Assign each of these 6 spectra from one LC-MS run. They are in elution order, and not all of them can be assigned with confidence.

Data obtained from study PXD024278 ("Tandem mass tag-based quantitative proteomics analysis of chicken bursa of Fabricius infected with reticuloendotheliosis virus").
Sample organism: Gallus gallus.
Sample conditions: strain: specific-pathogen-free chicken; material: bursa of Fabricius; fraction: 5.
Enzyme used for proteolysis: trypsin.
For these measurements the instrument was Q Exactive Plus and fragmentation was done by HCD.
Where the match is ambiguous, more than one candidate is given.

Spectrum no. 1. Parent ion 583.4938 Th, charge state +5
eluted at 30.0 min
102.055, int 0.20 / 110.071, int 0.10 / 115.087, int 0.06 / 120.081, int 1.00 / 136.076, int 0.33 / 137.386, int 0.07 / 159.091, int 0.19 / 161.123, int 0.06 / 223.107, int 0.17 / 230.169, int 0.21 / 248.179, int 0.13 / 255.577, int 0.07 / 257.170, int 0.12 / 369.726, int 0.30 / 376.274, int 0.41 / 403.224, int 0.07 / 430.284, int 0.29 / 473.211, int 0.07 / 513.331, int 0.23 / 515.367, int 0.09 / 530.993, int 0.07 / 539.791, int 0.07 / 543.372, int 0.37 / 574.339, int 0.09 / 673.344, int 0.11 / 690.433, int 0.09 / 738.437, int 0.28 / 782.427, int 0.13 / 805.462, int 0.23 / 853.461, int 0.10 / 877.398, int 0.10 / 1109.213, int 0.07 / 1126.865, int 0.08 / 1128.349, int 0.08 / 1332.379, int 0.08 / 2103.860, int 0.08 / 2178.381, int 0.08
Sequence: [TMT6plex]-LSIFDANEDGFESYEDLPQHK[TMT6plex] at M+1, probability 0.90
Modified residues: a TMT 6/10/11-plex tag on the N-terminus and a TMT 6/10/11-plex tag on K21
Marked peaks:
102.055, int 0.20 <imm(E)> / 110.071, int 0.10 <imm(H)> / 115.087, int 0.06 <?> / 120.081, int 1.00 <imm(F)> / 136.076, int 0.33 <imm(Y)> / 137.386, int 0.07 <?> / 159.091, int 0.19 <?> / 161.123, int 0.06 <?> / 223.107, int 0.17 <?> / 230.169, int 0.21 <whole tag> / 248.179, int 0.13 <?> / 255.577, int 0.07 <?> / 257.170, int 0.12 <y(2) 2+> / 369.726, int 0.30 <y(4) 2+> / 376.274, int 0.41 <y(1)> / 403.224, int 0.07 <?> / 430.284, int 0.29 <b(2)> / 473.211, int 0.07 <?> / 513.331, int 0.23 <y(2)> / 515.367, int 0.09 <a(3)> / 530.993, int 0.07 <?> / 539.791, int 0.07 <y(7)-NH3 2+> / 543.372, int 0.37 <b(3)> / 574.339, int 0.09 <?> / 673.344, int 0.11 <y(9) 2+> / 690.433, int 0.09 <b(4)> / 738.437, int 0.28 <y(4)> / 782.427, int 0.13 <?> / 805.462, int 0.23 <b(5)> / 853.461, int 0.10 <?> / 877.398, int 0.10 <?> / 1109.213, int 0.07 <?> / 1126.865, int 0.08 <?> / 1128.349, int 0.08 <?> / 1332.379, int 0.08 <?> / 2103.860, int 0.08 <?> / 2178.381, int 0.08 <?>

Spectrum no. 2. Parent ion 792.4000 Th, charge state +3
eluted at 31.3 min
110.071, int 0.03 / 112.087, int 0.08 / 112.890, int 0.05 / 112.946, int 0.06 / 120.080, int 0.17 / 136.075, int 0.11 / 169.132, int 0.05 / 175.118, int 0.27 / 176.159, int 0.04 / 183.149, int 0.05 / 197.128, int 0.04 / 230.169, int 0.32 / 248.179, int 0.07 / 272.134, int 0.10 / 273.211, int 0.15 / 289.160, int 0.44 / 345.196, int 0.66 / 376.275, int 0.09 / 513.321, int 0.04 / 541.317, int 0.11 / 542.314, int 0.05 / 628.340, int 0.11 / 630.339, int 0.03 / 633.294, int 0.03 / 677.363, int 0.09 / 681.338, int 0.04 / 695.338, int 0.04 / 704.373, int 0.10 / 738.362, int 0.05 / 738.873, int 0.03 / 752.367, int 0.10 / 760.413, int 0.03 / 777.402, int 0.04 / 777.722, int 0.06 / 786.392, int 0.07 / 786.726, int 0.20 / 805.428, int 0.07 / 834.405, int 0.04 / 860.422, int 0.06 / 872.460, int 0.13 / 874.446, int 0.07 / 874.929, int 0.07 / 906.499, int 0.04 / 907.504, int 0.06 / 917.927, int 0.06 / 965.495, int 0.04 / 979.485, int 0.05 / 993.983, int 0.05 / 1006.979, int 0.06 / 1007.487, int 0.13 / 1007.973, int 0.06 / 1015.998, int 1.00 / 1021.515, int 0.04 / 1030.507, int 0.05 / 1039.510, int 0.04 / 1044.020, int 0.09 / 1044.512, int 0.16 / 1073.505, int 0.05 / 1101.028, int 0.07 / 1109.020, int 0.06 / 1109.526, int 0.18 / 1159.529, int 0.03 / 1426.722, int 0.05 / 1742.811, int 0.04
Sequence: no peptide assigned

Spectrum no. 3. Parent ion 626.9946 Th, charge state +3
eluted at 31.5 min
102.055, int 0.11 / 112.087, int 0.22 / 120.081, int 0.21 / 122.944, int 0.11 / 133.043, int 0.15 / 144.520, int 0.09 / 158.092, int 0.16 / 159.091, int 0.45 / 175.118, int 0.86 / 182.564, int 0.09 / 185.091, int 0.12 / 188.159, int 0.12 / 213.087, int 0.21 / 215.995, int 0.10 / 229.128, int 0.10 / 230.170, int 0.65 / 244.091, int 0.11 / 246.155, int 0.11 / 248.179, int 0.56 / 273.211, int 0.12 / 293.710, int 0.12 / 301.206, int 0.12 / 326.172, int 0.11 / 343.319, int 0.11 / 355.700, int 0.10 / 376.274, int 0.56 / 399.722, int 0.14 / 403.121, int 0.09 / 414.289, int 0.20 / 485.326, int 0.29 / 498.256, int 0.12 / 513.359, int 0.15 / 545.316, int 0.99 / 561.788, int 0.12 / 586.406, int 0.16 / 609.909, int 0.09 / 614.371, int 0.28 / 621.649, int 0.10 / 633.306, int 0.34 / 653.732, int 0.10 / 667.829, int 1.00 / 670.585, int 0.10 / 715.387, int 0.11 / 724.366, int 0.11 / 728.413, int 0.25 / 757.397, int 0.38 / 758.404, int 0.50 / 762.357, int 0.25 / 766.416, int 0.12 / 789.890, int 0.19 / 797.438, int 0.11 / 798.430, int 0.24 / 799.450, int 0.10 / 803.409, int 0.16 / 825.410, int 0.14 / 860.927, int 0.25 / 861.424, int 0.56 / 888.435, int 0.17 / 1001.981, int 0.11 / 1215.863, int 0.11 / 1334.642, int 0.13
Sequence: [TMT6plex]-ALAENC[Carbamidomethyl]LVPDLWAR + a sodium ion in place of a proton (+21.982 Da) (site open), probability 0.90
Marked peaks:
102.055, int 0.11 <imm(E)> / 112.087, int 0.22 <imm(R-NH3)> / 120.081, int 0.21 <?> / 122.944, int 0.11 <?> / 133.043, int 0.15 <imm(C(cam))> / 144.520, int 0.09 <?> / 158.092, int 0.16 <y(1)-NH3> / 159.091, int 0.45 <imm(W)> / 175.118, int 0.86 <y(1)> / 182.564, int 0.09 <?> / 185.091, int 0.12 <?> / 188.159, int 0.12 <?> / 213.087, int 0.21 <?> / 215.995, int 0.10 <?> / 229.128, int 0.10 <y(2)-NH3> / 230.170, int 0.65 <whole tag> / 244.091, int 0.11 <?> / 246.155, int 0.11 <y(2)> / 248.179, int 0.56 <?> / 273.211, int 0.12 <a(1)> / 293.710, int 0.12 <?> / 301.206, int 0.12 <b(1)> / 326.172, int 0.11 <?> / 343.319, int 0.11 <?> / 355.700, int 0.10 <?> / 376.274, int 0.56 <?> / 399.722, int 0.14 <?> / 403.121, int 0.09 <?> / 414.289, int 0.20 <b(2)> / 485.326, int 0.29 <b(3)> / 498.256, int 0.12 <?> / 513.359, int 0.15 <?> / 545.316, int 0.99 <y(4)> / 561.788, int 0.12 <?> / 586.406, int 0.16 <?> / 609.909, int 0.09 <?> / 614.371, int 0.28 <b(4)> / 621.649, int 0.10 <?> / 633.306, int 0.34 <y(10) 2+> / 653.732, int 0.10 <?> / 667.829, int 1.00 <?> / 670.585, int 0.10 <?> / 715.387, int 0.11 <?> / 724.366, int 0.11 <?> / 728.413, int 0.25 <b(5)> / 757.397, int 0.38 <?> / 758.404, int 0.50 <?> / 762.357, int 0.25 <y(6)-NH3> / 766.416, int 0.12 <?> / 789.890, int 0.19 <y(13) 2+> / 797.438, int 0.11 <?> / 798.430, int 0.24 <?> / 799.450, int 0.10 <?> / 803.409, int 0.16 <?> / 825.410, int 0.14 <?> / 860.927, int 0.25 <?> / 861.424, int 0.56 <y(7)-NH3> / 888.435, int 0.17 <b(6)> / 1001.981, int 0.11 <?> / 1215.863, int 0.11 <?> / 1334.642, int 0.13 <b(10)>

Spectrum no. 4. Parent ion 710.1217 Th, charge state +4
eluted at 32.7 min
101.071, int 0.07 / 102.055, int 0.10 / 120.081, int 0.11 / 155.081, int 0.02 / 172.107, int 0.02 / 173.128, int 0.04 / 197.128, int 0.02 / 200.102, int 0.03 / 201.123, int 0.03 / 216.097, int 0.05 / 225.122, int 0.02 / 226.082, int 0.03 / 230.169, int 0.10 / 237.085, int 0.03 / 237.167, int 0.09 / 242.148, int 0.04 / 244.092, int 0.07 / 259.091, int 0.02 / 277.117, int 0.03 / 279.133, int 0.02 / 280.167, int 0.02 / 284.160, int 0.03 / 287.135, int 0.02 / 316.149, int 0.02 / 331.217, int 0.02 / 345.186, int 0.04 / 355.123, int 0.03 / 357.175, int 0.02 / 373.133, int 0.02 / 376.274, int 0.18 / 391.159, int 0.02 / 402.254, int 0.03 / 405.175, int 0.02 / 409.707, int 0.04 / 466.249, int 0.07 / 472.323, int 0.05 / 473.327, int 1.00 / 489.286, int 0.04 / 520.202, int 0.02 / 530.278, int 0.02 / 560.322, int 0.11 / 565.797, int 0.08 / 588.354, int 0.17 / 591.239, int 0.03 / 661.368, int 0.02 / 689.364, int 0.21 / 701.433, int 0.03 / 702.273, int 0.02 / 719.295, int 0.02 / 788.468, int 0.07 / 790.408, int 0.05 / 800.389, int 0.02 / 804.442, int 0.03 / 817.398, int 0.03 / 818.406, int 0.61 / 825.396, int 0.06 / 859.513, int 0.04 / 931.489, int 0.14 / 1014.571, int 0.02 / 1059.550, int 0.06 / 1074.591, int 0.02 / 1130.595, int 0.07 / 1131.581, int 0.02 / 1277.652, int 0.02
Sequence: [TMT6plex]-TASAEEIQAFENELSQASIDPK[TMT6plex] at M+1, probability 0.99
Modified residues: a TMT 6/10/11-plex tag on the N-terminus and a TMT 6/10/11-plex tag on K22
Marked peaks:
101.071, int 0.07 <imm(Q)> / 102.055, int 0.10 <imm(E)> / 120.081, int 0.11 <imm(F)> / 155.081, int 0.02 <?> / 172.107, int 0.02 <internal QA-CO> / 173.128, int 0.04 <internal LS-CO> / 197.128, int 0.02 <?> / 200.102, int 0.03 <internal QA> / 201.123, int 0.03 <internal LS> / 216.097, int 0.05 <internal SQ> / 225.122, int 0.02 <?> / 226.082, int 0.03 <internal EN-H2O> / 230.169, int 0.10 <whole tag> / 237.085, int 0.03 <?> / 237.167, int 0.09 <y(2) 2+> / 242.148, int 0.04 <internal IQ> / 244.092, int 0.07 <internal EN> / 259.091, int 0.02 <internal EE> / 277.117, int 0.03 <internal FE> / 279.133, int 0.02 <?> / 280.167, int 0.02 <?> / 284.160, int 0.03 <?> / 287.135, int 0.02 <internal SQA> / 316.149, int 0.02 <internal SID> / 331.217, int 0.02 <b(1)> / 345.186, int 0.04 <?> / 355.123, int 0.03 <internal ENE-H2O> / 357.175, int 0.02 <internal NEL> / 373.133, int 0.02 <internal ENE> / 376.274, int 0.18 <y(1)> / 391.159, int 0.02 <internal FEN> / 402.254, int 0.03 <b(2)> / 405.175, int 0.02 <?> / 409.707, int 0.04 <?> / 466.249, int 0.07 <?> / 472.323, int 0.05 <?> / 473.327, int 1.00 <y(2)> / 489.286, int 0.04 <b(3)> / 520.202, int 0.02 <internal FENE> / 530.278, int 0.02 <?> / 560.322, int 0.11 <b(4)> / 565.797, int 0.08 <?> / 588.354, int 0.17 <y(3)> / 591.239, int 0.03 <?> / 661.368, int 0.02 <a(5)> / 689.364, int 0.21 <b(5)> / 701.433, int 0.03 <y(4)> / 702.273, int 0.02 <?> / 719.295, int 0.02 <?> / 788.468, int 0.07 <y(5)> / 790.408, int 0.05 <a(6)> / 800.389, int 0.02 <b(6)-H2O> / 804.442, int 0.03 <?> / 817.398, int 0.03 <?> / 818.406, int 0.61 <b(6)> / 825.396, int 0.06 <?> / 859.513, int 0.04 <y(6)> / 931.489, int 0.14 <b(7)> / 1014.571, int 0.02 <?> / 1059.550, int 0.06 <b(8)> / 1074.591, int 0.02 <y(8)> / 1130.595, int 0.07 <b(9)> / 1131.581, int 0.02 <?> / 1277.652, int 0.02 <b(10)>

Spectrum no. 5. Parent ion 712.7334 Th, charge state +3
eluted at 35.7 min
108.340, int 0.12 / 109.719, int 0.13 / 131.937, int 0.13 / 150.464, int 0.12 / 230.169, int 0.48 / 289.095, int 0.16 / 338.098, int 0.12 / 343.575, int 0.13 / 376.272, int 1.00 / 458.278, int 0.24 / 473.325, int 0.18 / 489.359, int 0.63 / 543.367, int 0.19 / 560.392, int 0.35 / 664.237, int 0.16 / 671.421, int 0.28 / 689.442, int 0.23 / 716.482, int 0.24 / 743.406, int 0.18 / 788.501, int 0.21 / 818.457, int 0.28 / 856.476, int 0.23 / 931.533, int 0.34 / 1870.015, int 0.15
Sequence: [TMT6plex]-SLLQM[Oxidation]LC[Carbamidomethyl]Q[Deamidated]QVEALK[TMT6plex], probability 0.40; else [TMT6plex]-SLLQM[Oxidation]LC[Carbamidomethyl]QQ[Deamidated]VEALK[TMT6plex], probability 0.35; else [TMT6plex]-SLLQM[Oxidation]LC[Carbamidomethyl]QQVEALK[TMT6plex] at M+1, probability 0.15
The extra dalton could be deamidation or an isotope peak.
Marked peaks for the leading candidate:
108.340, int 0.12 <?> / 109.719, int 0.13 <?> / 131.937, int 0.13 <?> / 150.464, int 0.12 <?> / 230.169, int 0.48 <whole tag> / 289.095, int 0.16 <?> / 338.098, int 0.12 <?> / 343.575, int 0.13 <?> / 376.272, int 1.00 <y(1)> / 458.278, int 0.24 <?> / 473.325, int 0.18 <?> / 489.359, int 0.63 <y(2)> / 543.367, int 0.19 <b(3)> / 560.392, int 0.35 <y(3)> / 664.237, int 0.16 <?> / 671.421, int 0.28 <b(4)> / 689.442, int 0.23 <y(4)> / 716.482, int 0.24 <?> / 743.406, int 0.18 <?> / 788.501, int 0.21 <y(5)> / 818.457, int 0.28 <b(5)> / 856.476, int 0.23 <?> / 931.533, int 0.34 <b(6)> / 1870.015, int 0.15 <?>

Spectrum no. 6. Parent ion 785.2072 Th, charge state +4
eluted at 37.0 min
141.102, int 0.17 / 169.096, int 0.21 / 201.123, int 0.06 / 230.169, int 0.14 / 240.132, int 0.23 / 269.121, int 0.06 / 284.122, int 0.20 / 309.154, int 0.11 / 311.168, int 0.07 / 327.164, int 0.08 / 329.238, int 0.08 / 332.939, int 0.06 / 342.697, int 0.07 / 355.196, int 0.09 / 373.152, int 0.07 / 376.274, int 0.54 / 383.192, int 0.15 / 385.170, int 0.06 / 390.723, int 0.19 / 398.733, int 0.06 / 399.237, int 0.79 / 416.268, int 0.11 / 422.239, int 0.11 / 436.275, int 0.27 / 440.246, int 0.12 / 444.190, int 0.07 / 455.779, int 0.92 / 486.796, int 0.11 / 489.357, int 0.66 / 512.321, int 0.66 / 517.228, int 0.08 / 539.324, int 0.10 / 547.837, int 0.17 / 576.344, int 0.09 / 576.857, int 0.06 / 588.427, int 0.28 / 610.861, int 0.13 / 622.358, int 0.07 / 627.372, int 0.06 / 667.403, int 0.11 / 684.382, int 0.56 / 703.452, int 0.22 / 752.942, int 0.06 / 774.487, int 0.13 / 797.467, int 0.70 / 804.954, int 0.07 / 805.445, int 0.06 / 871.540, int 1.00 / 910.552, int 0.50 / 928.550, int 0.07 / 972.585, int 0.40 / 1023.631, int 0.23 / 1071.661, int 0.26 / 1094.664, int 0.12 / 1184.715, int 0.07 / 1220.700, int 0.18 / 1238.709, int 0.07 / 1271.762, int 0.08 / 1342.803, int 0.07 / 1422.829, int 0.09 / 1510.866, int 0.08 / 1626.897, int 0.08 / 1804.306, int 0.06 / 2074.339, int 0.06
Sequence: [TMT6plex]-VSPGNLLLAGSIAGM[Oxidation]PAASLVTPADVIK[TMT6plex] at M+1, probability 0.95
Modified residues: a TMT 6/10/11-plex tag on the N-terminus, oxidation on M15 and a TMT 6/10/11-plex tag on K28
Marked peaks:
141.102, int 0.17 <internal PA-CO> / 169.096, int 0.21 <internal PA> / 201.123, int 0.06 <internal SI> / 230.169, int 0.14 <whole tag> / 240.132, int 0.23 <internal PAA> / 269.121, int 0.06 <internal PGN> / 284.122, int 0.20 <internal PAD> / 309.154, int 0.11 <?> / 311.168, int 0.07 <?> / 327.164, int 0.08 <internal PAAS> / 329.238, int 0.08 <b(1)> / 332.939, int 0.06 <?> / 342.697, int 0.07 <?> / 355.196, int 0.09 <?> / 373.152, int 0.07 <internal AGM[Oxidation]P> / 376.274, int 0.54 <y(1)> / 383.192, int 0.15 <internal PADV> / 385.170, int 0.06 <internal TPAD> / 390.723, int 0.19 <?> / 398.733, int 0.06 <?> / 399.237, int 0.79 <?> / 416.268, int 0.11 <b(2)> / 422.239, int 0.11 <?> / 436.275, int 0.27 <y(6) 2+> / 440.246, int 0.12 <internal PAASL> / 444.190, int 0.07 <?> / 455.779, int 0.92 <?> / 486.796, int 0.11 <y(7) 2+> / 489.357, int 0.66 <y(2)> / 512.321, int 0.66 <?> / 517.228, int 0.08 <?> / 539.324, int 0.10 <?> / 547.837, int 0.17 <?> / 576.344, int 0.09 <?> / 576.857, int 0.06 <?> / 588.427, int 0.28 <y(3)> / 610.861, int 0.13 <?> / 622.358, int 0.07 <?> / 627.372, int 0.06 <?> / 667.403, int 0.11 <?> / 684.382, int 0.56 <b(5)> / 703.452, int 0.22 <y(4)> / 752.942, int 0.06 <?> / 774.487, int 0.13 <y(5)> / 797.467, int 0.70 <b(6)> / 804.954, int 0.07 <?> / 805.445, int 0.06 <?> / 871.540, int 1.00 <y(6)> / 910.552, int 0.50 <b(7)> / 928.550, int 0.07 <?> / 972.585, int 0.40 <y(7)> / 1023.631, int 0.23 <b(8)> / 1071.661, int 0.26 <y(8)> / 1094.664, int 0.12 <b(9)> / 1184.715, int 0.07 <?> / 1220.700, int 0.18 <b(11)-H2O> / 1238.709, int 0.07 <b(11)> / 1271.762, int 0.08 <y(10)> / 1342.803, int 0.07 <y(11)> / 1422.829, int 0.09 <b(13)> / 1510.866, int 0.08 <?> / 1626.897, int 0.08 <b(15)> / 1804.306, int 0.06 <?> / 2074.339, int 0.06 <?>